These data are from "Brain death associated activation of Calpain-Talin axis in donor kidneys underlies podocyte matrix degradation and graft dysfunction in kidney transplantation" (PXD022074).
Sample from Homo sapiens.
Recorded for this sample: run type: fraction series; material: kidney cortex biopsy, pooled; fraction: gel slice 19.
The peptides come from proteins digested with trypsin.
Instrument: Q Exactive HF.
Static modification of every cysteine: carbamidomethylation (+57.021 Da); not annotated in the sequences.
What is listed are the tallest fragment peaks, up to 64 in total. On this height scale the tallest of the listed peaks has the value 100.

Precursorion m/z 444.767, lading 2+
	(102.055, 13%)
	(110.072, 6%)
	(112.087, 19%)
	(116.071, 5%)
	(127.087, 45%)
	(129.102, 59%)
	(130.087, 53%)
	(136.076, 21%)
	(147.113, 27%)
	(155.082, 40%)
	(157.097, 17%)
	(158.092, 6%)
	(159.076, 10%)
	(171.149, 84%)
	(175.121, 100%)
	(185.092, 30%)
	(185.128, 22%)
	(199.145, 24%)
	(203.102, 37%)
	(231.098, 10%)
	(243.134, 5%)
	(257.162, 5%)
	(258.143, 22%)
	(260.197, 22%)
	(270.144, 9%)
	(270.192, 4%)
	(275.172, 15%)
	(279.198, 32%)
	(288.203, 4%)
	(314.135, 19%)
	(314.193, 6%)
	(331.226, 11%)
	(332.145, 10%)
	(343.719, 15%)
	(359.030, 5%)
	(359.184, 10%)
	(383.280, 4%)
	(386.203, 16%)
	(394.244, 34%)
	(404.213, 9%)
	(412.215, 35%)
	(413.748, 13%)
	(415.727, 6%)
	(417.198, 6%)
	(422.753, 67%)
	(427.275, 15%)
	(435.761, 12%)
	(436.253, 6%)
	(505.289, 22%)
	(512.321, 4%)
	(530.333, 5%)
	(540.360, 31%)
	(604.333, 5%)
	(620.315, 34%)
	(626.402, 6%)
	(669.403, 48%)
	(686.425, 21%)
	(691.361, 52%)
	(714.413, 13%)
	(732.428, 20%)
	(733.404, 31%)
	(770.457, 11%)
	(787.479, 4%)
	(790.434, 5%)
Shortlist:
#1 TTELIRR (99%)
Modified residues: none; Molecular formula: C37H69N13O12; Intensity explained: 36%; Backbone bonds with an ion: 4 of 6; Protein: Transcription factor A, mitochondrial (TFAM, Q00059); Residues the ladder does not order: L4-R6
Explained peaks:
	(102.055, 13%) <immonium E>
	(110.072, 6%) <unknown>
	(112.087, 19%) <immonium R-NH3>
	(116.071, 5%) <unknown>
	(127.087, 45%) <unknown>
	(129.102, 59%) <unknown>
	(130.087, 53%) <unknown>
	(136.076, 21%) <unknown>
	(147.113, 27%) <unknown>
	(155.082, 40%) <unknown>
	(157.097, 17%) <unknown>
	(158.092, 6%) <y1-NH3>
	(159.076, 10%) <unknown>
	(171.149, 84%) <unknown>
	(175.121, 100%) <y1>
	(185.092, 30%) <b2-H2O>
	(185.128, 22%) <unknown>
	(199.145, 24%) <unknown>
	(203.102, 37%) <b2>
	(231.098, 10%) <unknown>
	(243.134, 5%) <unknown>
	(257.162, 5%) <unknown>
	(258.143, 22%) <unknown>
	(260.197, 22%) <unknown>
	(270.144, 9%) <unknown>
	(270.192, 4%) <unknown>
	(275.172, 15%) <unknown>
	(279.198, 32%) <y4 2+>
	(288.203, 4%) <unknown>
	(314.135, 19%) <b3-H2O>
	(314.193, 6%) <y2-NH3>
	(331.226, 11%) <unknown>
	(332.145, 10%) <b3>
	(343.719, 15%) <y5 2+>
	(359.030, 5%) <unknown>
	(359.184, 10%) <unknown>
	(383.280, 4%) <unknown>
	(386.203, 16%) <unknown>
	(394.244, 34%) <y6 2+>
	(404.213, 9%) <unknown>
	(412.215, 35%) <unknown>
	(413.748, 13%) <unknown>
	(415.727, 6%) <unknown>
	(417.198, 6%) <unknown>
	(422.753, 67%) <unknown>
	(427.275, 15%) <y3-NH3>
	(435.761, 12%) <parent-H2O 2+>
	(436.253, 6%) <parent-NH3 2+>
	(505.289, 22%) <unknown>
	(512.321, 4%) <int ELIR>
	(530.333, 5%) <unknown>
	(540.360, 31%) <y4-NH3>
	(604.333, 5%) <unknown>
	(620.315, 34%) <unknown>
	(626.402, 6%) <unknown>
	(669.403, 48%) <y5-NH3>
	(686.425, 21%) <y5>
	(691.361, 52%) <unknown>
	(714.413, 13%) <b6>
	(732.428, 20%) <unknown>
	(733.404, 31%) <unknown>
	(770.457, 11%) <y6-NH3>
	(787.479, 4%) <y6>
	(790.434, 5%) <unknown>